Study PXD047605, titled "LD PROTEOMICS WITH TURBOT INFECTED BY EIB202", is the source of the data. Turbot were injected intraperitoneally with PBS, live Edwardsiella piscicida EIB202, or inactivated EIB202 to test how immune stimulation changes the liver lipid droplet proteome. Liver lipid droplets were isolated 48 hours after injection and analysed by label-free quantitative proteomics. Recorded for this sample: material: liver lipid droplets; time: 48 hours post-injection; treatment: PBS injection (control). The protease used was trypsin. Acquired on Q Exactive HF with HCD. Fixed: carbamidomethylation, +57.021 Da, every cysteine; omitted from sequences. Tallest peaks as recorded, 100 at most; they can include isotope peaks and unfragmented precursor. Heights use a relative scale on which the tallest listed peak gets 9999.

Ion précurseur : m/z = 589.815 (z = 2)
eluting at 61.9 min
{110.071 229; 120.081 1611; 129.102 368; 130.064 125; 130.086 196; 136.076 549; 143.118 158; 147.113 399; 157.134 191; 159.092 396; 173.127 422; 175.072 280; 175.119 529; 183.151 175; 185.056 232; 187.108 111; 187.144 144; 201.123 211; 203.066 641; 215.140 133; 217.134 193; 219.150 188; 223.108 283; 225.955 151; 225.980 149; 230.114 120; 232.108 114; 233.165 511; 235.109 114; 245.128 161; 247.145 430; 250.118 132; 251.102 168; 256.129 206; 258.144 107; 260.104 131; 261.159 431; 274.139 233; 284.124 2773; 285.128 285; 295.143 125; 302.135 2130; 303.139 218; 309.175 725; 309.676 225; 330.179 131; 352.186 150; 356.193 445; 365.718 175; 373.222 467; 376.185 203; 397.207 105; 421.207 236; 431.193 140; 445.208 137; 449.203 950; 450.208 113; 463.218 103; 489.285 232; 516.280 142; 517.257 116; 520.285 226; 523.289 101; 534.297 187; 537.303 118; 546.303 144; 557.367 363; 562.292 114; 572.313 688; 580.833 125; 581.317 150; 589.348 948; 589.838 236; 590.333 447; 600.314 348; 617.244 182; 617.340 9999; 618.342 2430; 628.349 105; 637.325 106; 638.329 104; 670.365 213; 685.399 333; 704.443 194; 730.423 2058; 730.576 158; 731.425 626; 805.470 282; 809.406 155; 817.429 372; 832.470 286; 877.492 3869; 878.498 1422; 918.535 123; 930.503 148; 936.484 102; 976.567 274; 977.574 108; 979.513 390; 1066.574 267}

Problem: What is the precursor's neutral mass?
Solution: Applying (m/z − 1.00728) × 2 yields 1177.615 Da.

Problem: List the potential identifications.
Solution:
1. DSVFLPFPTR - 0.99

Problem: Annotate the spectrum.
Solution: y1 at 175.119, y3 at 373.222, y4 at 520.285, y5 at 617.340, y5++ at 309.175, y6 at 730.423, y6++ at 365.718, y7 at 877.492, y8 at 976.567, b2 at 203.066, b3 at 302.135, b4 at 449.203, b5 at 562.292, y3-NH3 at 356.193, y5-NH3 at 600.314, y9-H2O++ at 523.289, b2-H2O at 185.056, b3-H2O at 284.124, b4-H2O at 431.193, a2 at 175.072, a3 at 274.139, a4 at 421.207, internal-SV at 187.108, internal-PF-CO at 217.134, internal-VF-CO at 219.150, internal-FL-CO at 233.165, internal-PF at 245.128, internal-VF at 247.145, internal-FL at 261.159, immonium F at 120.081, b3-H2O 13C at 285.128, b3 13C at 303.139, y5++ 13C at 309.676, b4 13C at 450.208, y5 13C at 618.342, y6 13C at 731.425, y7 13C at 878.498, y8 13C at 977.574

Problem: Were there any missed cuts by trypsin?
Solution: No, none.

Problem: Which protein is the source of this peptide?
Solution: Nucleoporin 205 (nup205, A0A8D3CLA3), residues 768 to 777; the same sequence is also encoded elsewhere (other genes: 2).